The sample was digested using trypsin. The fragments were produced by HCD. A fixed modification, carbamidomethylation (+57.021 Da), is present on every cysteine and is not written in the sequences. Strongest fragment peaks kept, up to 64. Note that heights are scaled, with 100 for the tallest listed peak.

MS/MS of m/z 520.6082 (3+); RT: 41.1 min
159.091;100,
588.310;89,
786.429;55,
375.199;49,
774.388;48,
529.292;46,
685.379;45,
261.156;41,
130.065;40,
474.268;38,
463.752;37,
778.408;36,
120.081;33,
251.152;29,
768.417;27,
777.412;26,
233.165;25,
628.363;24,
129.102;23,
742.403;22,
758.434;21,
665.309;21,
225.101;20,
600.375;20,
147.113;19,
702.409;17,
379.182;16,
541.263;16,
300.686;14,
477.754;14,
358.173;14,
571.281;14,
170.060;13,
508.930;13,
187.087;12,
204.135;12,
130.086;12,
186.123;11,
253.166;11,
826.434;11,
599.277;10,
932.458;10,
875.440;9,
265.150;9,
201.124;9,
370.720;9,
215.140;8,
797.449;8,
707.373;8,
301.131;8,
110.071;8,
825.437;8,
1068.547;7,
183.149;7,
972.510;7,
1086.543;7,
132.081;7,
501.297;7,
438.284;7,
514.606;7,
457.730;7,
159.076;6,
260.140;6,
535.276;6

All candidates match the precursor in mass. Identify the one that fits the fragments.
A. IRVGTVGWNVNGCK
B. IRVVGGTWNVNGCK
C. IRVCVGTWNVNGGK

C, sequence IRVCVGTWNVNGGK. b and y ions that find a matching peak: 1 for A, 1 for B and 16 for C.

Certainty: 99%
Peak identities:
y1 147.113
y2 204.135
y3 261.156
y4 375.199
y5 474.268
y6 588.310
y7 774.388
y8 875.440
y9 932.458
b4 529.292
b4²⁺ 265.150
b5 628.363
b6 685.379
b7 786.429
b8 972.510
b9 1086.543
y1-H2O 129.102
y1-NH3 130.086
y2-H2O 186.123
y4-NH3 358.173
y6-NH3 571.281
y7-NH3²⁺ 379.182
y9-H2O²⁺ 457.730
b2-NH3 253.166
b7-H2O 768.417
b8-H2O²⁺ 477.754
b9-H2O 1068.547
a4 501.297
a7 758.434
precursor-H2O³⁺ 514.606
int(GT) 159.076
int(WN) 301.131
imm. W 159.091